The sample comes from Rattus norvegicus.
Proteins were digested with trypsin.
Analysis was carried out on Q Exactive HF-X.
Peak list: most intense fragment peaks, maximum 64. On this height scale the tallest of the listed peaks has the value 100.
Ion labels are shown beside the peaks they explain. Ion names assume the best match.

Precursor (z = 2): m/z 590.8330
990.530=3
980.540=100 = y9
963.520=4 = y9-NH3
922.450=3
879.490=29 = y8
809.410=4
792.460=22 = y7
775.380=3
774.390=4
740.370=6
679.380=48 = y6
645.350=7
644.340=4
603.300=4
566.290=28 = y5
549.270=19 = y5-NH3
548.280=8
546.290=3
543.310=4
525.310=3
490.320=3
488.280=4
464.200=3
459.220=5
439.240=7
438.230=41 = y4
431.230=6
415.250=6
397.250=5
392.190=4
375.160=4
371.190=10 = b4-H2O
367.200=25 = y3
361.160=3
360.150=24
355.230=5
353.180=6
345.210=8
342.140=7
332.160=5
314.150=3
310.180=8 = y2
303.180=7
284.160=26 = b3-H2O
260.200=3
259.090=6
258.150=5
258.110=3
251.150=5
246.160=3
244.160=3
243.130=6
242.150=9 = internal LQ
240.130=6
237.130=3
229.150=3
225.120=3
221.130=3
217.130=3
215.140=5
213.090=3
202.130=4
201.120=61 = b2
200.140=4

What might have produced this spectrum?
1. TVTSLLQAGYK (99%)

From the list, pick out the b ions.
b2.